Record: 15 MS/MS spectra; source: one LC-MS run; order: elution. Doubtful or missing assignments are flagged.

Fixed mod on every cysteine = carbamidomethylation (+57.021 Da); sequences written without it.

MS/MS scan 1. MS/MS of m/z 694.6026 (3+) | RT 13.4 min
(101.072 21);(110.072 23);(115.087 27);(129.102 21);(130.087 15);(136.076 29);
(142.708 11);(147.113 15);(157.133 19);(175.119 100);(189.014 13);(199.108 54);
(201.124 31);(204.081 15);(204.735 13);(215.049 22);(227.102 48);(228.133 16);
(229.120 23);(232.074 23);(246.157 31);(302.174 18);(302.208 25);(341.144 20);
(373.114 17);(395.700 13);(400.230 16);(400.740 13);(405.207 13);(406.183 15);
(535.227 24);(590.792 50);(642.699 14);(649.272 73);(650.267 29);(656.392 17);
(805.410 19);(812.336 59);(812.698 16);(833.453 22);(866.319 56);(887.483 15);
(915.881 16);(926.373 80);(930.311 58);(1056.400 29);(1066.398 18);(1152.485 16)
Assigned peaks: 175.119 (y1+), 926.373 (y7+), 649.272 (y5+), 812.336 (y6+), 930.311 (b9+), 866.319 (y14-H2O++), 199.108 (int. PE-CO), 227.102 (int. PE), 246.157 (y2+), 136.076 (Imm-Y), 535.227 (y4+), 110.072 (Imm-H), 101.072 (a2+), 341.144 (int. PEN), 1152.485 (y9+), 406.183 (b5-CH4SO+)
Interpretation: AGM(ox)GHCQGDPENYNCEAR (confidence 0.90)

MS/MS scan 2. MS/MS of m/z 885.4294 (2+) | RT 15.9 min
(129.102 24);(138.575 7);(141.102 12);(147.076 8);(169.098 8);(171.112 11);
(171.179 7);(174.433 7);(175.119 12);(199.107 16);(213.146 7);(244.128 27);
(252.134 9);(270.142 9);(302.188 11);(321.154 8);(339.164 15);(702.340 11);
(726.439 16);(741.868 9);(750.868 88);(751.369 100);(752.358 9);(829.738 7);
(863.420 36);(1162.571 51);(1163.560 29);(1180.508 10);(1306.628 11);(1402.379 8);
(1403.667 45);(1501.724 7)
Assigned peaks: 751.369 (y16++ isotope), 750.868 (y16++), 1162.571 (y12+), 1403.667 (y15+), 863.420 (y9+), 244.128 (int. TAA), 199.107 (b2+), 339.164 (int. PPGS), 175.119 (y1+), 141.102 (int. PA-CO), 1306.628 (y14+), 702.340 (y15++), 171.112 (a2+), 252.134 (b3-H2O+), 270.142 (b3+), 741.868 (y16-H2O++), 169.098 (int. PA)
Interpretation: TPAPPGSPTTPSSSSTAAR (confidence 0.90)

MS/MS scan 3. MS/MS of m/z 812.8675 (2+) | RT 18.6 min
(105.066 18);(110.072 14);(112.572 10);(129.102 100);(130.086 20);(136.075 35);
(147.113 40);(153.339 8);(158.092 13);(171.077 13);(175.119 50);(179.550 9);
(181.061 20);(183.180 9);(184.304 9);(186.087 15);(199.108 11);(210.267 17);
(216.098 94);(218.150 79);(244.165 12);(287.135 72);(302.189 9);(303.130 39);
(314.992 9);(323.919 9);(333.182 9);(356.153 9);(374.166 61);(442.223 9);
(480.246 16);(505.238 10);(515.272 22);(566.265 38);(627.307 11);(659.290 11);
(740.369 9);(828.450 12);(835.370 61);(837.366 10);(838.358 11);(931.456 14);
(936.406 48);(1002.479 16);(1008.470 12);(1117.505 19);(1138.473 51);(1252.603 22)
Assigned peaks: 287.135 (int. TNA), 374.166 (b4+), 835.370 (y7+), 1138.473 (y10+), 175.119 (y1+), 936.406 (y8+), 303.130 (b3+), 566.265 (y4+), 136.075 (Imm-Y), 171.077 (b2-H2O+), 158.092 (y1-NH3+), 356.153 (b4-H2O+)
Interpretation: STNAISDTPGDNNYR (confidence 0.95)

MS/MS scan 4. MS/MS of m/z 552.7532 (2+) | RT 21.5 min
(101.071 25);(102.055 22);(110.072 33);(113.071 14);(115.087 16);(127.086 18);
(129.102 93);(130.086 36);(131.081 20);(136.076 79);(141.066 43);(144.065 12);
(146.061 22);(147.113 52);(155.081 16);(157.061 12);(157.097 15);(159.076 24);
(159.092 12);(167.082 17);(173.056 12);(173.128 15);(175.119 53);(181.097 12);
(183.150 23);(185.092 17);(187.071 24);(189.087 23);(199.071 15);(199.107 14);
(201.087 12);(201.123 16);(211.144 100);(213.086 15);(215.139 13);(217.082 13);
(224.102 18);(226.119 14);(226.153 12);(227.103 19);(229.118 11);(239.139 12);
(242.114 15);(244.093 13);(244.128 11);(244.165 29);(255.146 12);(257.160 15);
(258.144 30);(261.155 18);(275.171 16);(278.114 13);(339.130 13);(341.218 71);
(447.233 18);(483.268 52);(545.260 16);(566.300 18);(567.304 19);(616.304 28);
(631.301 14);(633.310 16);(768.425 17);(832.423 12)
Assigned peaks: 129.102 (y1-H2O+), 147.113 (y1+), 130.086 (y1-NH3+), 159.076 (a2+), 187.071 (b2+), 102.055 (Imm-E), 261.155 (y2+), 447.233 (y3+), 244.093 (b3+), 159.092 (Imm-W), 244.128 (y2-NH3+)
Interpretation: ADGDAEVWNK (confidence 0.65)

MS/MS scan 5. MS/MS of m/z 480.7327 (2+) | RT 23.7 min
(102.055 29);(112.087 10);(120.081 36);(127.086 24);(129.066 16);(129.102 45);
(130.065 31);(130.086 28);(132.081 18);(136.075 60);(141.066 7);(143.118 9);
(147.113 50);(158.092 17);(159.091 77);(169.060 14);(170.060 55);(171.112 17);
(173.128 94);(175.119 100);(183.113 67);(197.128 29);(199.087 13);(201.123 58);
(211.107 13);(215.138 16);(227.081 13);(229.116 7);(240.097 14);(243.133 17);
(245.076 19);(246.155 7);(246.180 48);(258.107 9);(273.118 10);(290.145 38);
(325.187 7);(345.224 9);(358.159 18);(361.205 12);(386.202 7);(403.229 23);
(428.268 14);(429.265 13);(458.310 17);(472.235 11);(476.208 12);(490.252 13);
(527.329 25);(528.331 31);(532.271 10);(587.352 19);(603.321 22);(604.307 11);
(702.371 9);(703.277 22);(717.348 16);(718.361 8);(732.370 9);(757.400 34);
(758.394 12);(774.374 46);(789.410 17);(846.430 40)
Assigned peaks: 175.119 (y1+), 159.091 (Imm-W), 774.374 (y7+), 290.145 (y2+), 102.055 (Imm-E), 403.229 (y3+), 358.159 (int. ELD), 158.092 (y1-NH3+), 717.348 (y6+), 112.087 (Imm-R-NH3), 273.118 (y2-NH3+), 532.271 (y4+), 386.202 (y3-NH3+)
Interpretation: WGNAELDR (confidence 0.99)
Looks chimeric with: LGSDELVAR (2+, m/z 480.26): 171.112 (b2+), 246.155 (y2+), 345.224 (y3+), 458.310 (y4+), 587.352 (y5+), 789.410 (y7+), 846.430 (y8+)

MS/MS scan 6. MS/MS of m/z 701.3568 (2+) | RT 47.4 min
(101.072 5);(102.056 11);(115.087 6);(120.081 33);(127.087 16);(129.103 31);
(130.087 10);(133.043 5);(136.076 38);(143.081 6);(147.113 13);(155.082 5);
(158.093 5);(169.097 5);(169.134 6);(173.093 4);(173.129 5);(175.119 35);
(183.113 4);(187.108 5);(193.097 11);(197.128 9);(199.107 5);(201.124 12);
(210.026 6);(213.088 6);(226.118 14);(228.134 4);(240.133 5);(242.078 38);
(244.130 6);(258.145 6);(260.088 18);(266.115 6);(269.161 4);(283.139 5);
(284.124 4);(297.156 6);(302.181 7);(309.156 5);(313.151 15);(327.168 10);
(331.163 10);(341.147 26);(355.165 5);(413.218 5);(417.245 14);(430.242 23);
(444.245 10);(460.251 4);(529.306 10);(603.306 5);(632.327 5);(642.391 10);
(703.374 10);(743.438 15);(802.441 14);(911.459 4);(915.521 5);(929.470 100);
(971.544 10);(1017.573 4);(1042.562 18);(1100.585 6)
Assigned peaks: none made
Interpretation: no peptide assigned

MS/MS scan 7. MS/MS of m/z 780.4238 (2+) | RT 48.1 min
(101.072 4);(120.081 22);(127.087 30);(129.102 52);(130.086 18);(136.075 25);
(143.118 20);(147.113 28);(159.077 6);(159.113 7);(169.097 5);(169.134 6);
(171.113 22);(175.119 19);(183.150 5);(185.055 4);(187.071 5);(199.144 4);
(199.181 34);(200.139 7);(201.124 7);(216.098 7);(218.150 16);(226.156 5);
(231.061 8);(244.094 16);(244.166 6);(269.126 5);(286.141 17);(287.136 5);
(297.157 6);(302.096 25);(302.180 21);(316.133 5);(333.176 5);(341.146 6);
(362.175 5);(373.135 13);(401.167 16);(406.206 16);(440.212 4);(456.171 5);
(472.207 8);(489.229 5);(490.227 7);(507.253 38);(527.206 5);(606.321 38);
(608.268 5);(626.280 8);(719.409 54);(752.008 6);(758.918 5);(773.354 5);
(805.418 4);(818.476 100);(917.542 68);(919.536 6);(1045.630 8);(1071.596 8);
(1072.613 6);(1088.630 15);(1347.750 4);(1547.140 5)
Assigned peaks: none made
Interpretation: unidentified

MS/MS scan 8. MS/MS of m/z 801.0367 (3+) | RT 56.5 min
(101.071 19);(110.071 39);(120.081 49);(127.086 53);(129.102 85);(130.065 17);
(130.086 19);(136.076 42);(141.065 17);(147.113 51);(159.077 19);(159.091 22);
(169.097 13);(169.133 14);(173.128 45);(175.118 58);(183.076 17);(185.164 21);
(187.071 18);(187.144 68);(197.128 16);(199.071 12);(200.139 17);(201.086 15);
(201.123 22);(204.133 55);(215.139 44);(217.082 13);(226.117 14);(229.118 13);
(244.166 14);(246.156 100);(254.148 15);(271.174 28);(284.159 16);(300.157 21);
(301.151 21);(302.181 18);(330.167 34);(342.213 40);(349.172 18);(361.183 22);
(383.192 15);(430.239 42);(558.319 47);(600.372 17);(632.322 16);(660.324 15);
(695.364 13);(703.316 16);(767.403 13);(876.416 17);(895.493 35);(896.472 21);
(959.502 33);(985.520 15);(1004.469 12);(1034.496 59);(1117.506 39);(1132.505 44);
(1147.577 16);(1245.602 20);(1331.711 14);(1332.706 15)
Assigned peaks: 246.156 (y2+), 175.118 (y1+), 120.081 (Imm-F), 1132.505 (y10+), 110.071 (Imm-H), 361.183 (y3+), 300.157 (int. ALD), 1245.602 (y11+), 101.071 (Imm-Q), 159.077 (a2+), 187.071 (b2+), 876.416 (y8+), 660.324 (y6+), 1004.469 (y9+)
Interpretation: ADDTNLFGANHLQQSEALDDAR (confidence 0.90)

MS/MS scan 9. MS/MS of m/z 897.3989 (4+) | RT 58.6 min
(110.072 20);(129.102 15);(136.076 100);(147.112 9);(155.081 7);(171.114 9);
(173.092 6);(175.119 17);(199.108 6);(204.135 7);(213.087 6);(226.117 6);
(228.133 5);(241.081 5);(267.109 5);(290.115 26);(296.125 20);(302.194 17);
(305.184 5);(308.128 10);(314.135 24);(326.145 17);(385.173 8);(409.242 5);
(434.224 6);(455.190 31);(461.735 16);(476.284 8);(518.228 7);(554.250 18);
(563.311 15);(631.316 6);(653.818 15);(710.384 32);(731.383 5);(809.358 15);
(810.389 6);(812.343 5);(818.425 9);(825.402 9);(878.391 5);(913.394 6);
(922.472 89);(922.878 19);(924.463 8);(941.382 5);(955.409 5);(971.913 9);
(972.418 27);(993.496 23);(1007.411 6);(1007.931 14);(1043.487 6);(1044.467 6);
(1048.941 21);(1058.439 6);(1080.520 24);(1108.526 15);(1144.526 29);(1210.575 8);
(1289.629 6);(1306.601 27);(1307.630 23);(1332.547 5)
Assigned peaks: none made
Interpretation: unassigned

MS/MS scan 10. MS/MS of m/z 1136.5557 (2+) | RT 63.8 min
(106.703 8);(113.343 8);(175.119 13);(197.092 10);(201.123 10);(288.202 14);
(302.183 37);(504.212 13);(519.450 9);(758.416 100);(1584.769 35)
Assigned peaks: 758.416 (y6+), 1584.769 (y16+), 288.202 (y2+), 175.119 (y1+), 504.212 (int. PTSAM(ox))
Interpretation: APTSAM(ox)IGGAGVNNAGEPPFEIR (confidence 0.60)

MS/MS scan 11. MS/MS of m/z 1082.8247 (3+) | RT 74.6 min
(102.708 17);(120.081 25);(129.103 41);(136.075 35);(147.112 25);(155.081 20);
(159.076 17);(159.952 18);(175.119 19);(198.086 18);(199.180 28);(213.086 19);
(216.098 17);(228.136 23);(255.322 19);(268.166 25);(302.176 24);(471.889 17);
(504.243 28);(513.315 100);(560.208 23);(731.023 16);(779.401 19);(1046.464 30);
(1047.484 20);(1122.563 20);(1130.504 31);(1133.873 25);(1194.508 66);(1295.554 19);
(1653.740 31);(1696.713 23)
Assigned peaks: none made
Interpretation: unknown

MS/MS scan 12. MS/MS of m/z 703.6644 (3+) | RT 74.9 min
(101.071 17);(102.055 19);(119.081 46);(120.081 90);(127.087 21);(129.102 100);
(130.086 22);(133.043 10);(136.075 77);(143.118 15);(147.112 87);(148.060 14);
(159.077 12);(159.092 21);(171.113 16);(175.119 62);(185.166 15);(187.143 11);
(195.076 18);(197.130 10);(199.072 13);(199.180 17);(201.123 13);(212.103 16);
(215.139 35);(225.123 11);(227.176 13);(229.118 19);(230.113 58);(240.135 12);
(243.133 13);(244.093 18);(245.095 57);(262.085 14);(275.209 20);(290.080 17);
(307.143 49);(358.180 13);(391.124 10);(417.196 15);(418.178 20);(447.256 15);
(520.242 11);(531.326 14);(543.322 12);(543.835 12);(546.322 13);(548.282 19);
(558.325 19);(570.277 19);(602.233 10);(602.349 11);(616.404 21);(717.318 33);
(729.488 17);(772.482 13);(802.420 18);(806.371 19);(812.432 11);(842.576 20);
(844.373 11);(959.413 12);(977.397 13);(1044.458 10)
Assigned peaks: 129.102 (y1-H2O+), 147.112 (y1+), 307.143 (y2+), 717.318 (b6+), 130.086 (y1-NH3+), 418.178 (y3-NH3+), 548.282 (y4+), 102.055 (Imm-E), 570.277 (b5+), 806.371 (y6+), 101.071 (Imm-Q), 171.113 (a2+), 133.043 (Imm-C(cam))
Interpretation: TPEEIM(ox)IDSSALEEIQCK (confidence 0.85)

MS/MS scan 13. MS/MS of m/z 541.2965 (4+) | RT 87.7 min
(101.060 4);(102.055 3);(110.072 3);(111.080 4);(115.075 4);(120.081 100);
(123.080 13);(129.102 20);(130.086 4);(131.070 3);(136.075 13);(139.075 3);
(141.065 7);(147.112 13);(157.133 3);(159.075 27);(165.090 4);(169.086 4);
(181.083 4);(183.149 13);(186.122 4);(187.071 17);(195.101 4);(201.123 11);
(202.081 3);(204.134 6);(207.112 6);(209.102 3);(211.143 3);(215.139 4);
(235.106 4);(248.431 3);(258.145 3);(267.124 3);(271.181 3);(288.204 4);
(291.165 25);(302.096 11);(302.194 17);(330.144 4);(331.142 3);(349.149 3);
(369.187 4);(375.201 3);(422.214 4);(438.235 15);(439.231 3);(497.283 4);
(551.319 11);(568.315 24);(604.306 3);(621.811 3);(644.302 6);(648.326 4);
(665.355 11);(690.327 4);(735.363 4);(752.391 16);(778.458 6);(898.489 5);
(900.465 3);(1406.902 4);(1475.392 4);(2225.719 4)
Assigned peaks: none made
Interpretation: none found

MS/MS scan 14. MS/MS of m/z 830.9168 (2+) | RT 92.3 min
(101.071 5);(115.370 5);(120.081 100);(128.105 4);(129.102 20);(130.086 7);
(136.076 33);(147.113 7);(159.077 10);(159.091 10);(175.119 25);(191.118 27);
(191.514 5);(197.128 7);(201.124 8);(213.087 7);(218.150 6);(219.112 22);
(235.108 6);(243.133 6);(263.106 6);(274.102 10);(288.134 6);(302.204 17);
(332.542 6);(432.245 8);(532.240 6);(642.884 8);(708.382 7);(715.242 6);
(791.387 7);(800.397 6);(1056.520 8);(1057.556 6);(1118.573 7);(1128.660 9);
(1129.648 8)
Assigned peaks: 120.081 (Imm-F), 136.076 (Imm-Y), 191.118 (a2+), 219.112 (b2+), 129.102 (y1-H2O+), 159.077 (int. AS), 274.102 (int. SAD), 432.245 (y4+), 1056.520 (y9+), 201.124 (y2-NH3+), 147.113 (y1+), 130.086 (y1-NH3+), 708.382 (y6+), 288.134 (b3-H2O+), 218.150 (y2+)
Interpretation: FASADLSNFYLDVAK (confidence 0.90)

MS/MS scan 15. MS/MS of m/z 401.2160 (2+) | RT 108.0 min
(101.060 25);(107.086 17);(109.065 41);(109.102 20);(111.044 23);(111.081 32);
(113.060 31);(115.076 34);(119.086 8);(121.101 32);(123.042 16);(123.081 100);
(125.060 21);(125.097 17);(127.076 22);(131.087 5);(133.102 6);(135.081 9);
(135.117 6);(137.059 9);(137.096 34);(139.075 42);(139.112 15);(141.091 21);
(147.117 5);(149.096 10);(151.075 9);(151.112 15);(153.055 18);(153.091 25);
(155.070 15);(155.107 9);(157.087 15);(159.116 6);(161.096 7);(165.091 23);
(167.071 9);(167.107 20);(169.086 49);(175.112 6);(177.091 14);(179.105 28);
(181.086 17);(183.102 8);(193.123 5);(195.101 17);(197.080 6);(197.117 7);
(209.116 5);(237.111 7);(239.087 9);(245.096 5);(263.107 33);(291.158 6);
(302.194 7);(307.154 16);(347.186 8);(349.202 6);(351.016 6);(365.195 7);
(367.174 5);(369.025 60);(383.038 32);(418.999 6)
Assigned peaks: none made
Interpretation: unknown

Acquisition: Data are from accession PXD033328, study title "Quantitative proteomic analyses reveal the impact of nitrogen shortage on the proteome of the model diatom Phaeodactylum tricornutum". This one is from Phaeodactylum tricornutum. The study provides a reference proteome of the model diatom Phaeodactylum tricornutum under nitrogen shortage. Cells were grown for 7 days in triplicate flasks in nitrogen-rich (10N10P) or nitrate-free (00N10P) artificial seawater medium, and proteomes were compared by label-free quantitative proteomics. Conditions of this sample: strain: Pt1 CCMP2561; material: cells; time: 7 days. Digestion: trypsin. Instrument: Q Exactive HF; fragmentation: HCD.